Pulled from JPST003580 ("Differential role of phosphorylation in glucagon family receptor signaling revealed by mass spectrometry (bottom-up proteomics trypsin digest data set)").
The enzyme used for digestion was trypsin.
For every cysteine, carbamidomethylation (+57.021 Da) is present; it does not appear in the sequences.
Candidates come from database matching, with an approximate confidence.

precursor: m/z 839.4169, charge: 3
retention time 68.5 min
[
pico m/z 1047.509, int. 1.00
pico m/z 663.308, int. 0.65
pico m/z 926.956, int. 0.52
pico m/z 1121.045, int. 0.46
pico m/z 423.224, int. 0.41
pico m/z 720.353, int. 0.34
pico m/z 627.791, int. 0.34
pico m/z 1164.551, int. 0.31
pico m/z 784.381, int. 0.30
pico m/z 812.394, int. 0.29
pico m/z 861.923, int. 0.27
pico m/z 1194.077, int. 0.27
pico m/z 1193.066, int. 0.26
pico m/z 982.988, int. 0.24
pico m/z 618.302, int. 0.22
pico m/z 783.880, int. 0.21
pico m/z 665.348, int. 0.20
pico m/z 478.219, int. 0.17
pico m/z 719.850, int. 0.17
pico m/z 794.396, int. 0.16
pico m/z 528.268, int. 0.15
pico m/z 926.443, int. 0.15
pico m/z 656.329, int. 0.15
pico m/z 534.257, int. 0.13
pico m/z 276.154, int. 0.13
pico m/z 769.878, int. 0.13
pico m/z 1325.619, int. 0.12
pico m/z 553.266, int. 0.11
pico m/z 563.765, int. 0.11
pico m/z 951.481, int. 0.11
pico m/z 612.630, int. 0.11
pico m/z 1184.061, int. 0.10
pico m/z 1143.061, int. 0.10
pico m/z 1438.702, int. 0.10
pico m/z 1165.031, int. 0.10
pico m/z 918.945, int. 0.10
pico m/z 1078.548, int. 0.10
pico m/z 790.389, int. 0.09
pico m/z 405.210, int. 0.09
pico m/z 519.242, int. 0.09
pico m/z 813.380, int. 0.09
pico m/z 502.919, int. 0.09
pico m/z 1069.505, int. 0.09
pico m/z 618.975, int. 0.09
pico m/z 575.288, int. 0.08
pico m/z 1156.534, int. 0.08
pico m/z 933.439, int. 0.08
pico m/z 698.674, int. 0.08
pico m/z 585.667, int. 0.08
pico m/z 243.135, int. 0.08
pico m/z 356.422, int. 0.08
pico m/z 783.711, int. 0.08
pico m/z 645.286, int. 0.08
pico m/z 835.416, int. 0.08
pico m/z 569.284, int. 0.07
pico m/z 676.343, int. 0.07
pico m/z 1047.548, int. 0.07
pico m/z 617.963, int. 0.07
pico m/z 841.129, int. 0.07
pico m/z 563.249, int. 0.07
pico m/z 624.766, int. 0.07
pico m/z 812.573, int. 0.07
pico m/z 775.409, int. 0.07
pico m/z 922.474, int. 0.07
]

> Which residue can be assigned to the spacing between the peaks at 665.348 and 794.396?
The gap amounts to 129.048; the matching residue is glutamate (E) at residue mass 129.043.

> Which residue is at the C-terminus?
Leucine or isoleucine, symbol L/I.

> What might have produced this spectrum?
SISHYHETLGEALQGVELEFSGL - 0.99

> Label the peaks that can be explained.
276.15 (y3), 423.22 (y4), 665.35 (y6), 794.40 (y7), 1078.55 (y10), 478.22 (b8++), 627.79 (b11++), 1325.62 (b12), 663.31 (b12++), 1438.70 (b13), 719.85 (b13++), 783.88 (b14++), 812.39 (b15++), 861.92 (b16++), 926.44 (b17++), 982.99 (b18++), 1047.51 (b19++), 1121.05 (b20++), 1164.55 (b21++), 1193.07 (b22++), 405.21 (y4-H2O), 534.26 (y5-H2O), 1184.06 (b22-H2O++), 243.14 (int EL), 519.24 (int ELEF), 784.38 (b14++ isotope)

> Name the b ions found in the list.
b8, b11, b12, b13, b14, b15, b16, b17, b18, b19, b20, b21 and b22.

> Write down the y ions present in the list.
y3, y4, y6, y7 and y10.